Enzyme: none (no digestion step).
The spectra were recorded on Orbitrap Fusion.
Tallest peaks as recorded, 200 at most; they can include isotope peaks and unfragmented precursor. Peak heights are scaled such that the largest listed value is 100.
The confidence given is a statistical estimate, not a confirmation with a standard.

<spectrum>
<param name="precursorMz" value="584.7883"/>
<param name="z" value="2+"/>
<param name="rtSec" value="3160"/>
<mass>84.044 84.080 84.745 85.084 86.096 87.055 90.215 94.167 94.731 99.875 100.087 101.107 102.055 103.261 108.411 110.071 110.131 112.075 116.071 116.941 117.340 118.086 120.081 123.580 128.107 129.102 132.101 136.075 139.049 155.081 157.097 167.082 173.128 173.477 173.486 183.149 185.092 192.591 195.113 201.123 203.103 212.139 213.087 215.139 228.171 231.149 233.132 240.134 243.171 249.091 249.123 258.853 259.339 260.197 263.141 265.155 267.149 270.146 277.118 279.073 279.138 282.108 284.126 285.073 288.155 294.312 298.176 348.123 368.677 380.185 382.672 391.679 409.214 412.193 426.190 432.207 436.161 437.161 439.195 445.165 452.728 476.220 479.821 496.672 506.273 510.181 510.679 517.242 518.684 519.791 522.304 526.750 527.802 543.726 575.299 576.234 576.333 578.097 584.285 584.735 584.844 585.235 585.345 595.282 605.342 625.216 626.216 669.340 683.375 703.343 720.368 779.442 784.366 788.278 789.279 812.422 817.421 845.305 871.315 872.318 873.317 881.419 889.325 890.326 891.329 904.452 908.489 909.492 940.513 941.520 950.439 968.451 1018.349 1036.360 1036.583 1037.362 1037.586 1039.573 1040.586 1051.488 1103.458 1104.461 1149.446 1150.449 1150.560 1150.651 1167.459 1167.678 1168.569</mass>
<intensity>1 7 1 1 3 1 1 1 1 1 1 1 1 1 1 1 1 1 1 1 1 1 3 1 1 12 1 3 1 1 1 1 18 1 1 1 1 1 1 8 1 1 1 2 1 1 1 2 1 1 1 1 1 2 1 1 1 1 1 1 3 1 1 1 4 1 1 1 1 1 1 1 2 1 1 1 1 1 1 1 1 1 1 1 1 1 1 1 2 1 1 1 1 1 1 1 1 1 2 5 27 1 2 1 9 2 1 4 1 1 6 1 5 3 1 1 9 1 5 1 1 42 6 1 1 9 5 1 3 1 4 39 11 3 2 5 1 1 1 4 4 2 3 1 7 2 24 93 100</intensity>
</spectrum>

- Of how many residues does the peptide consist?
  10 residues long.

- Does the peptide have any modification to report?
  Yes, modified as follows: oxidation on M6.

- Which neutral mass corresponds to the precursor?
  1167.562 Da, obtained as 2 × (m/z − 1.00728).

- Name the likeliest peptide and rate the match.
  SLSPDM[Oxidation]RTFV
Reliability: confident

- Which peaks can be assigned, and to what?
  118.086 y1 | 265.155 y2 | 522.304 y4 | 669.340 y5 | 784.366 y6 | 881.419 y7 | 968.451 y8 | 201.123 b2 | 288.155 b3 | 1051.488 b9 | 605.342 y5-64 | 720.368 y6-64 | 817.421 y7-64 | 432.207 y7-18(2+) | 904.452 y8-64 | 950.439 y8-18 | 476.220 y8-17(2+) | 270.146 b3-18 | 517.242 b9-18(2+) | 173.128 a2 | 1168.569 p | 298.176 LSP internal | 86.096 imm(L/I) | 120.081 imm(F)

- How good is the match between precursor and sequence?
  With a calculated m/z of 584.7870, the error comes to +2.3 ppm.

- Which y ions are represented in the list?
  y1, y2, y4, y5, y6, y7 and y8.

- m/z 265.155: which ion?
  m/z 265.155 corresponds to y2, i.e. the last 2 residues (FV), charge 1+.